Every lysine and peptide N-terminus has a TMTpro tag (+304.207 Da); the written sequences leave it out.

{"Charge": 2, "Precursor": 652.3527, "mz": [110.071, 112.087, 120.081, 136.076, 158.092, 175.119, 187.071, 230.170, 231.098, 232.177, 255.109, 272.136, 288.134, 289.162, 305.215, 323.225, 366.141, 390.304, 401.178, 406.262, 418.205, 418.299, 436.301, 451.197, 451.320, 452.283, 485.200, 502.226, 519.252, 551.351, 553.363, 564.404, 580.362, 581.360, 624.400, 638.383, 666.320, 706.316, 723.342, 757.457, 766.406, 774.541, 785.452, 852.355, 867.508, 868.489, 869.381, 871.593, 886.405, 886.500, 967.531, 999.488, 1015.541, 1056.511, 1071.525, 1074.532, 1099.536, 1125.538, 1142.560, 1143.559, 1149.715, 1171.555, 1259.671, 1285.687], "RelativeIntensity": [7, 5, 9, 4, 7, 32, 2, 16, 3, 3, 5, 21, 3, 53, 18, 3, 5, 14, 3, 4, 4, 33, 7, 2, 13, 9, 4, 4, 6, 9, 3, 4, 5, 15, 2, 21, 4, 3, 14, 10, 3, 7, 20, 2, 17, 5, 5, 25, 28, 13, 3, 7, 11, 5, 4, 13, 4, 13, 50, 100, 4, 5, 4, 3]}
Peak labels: y2 (289.162) | b1 (418.299) | y1 (175.119) | y7 (886.405) | y2-NH3 (272.136) | b3 (638.383) | b4 (785.452) | intact tag (305.215) | b2 (581.360) | y6 (723.342) | a1 (390.304) | b5 (886.500) | b6 (1015.541) | a4 (757.457) | imm(F) (120.081) | y1-NH3 (158.092) | y4 (519.252) | y7-NH3 (869.381) | imm(R-NH3) (112.087) | b5-H2O (868.489) | imm(Y) (136.076) | y3 (418.205) | y4-NH3 (502.226) | y5 (666.320) | TE internal (231.098) | a2 (553.363) | y6-NH3 (706.316) | y3-NH3 (401.178)
Peptide: LYGFTENR, confident
Molecular formula: C53[13C]7H91N13[15N]2O17
Intensity explained: 50%
Bonds covered: 7 of 7
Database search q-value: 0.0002
Organism: Mus musculus
Measured neutral mass: 1302.691 Da
Stretches of unproven order: none

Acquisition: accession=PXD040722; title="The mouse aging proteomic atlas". This sample is of Mus musculus origin. The sample: strain: C57BL/6J; genotype: wild type; mixed in run: ages 6, 15, 24 and 30 months. Digestion enzyme: trypsin. The mass spectrometer was Orbitrap Fusion Lumos.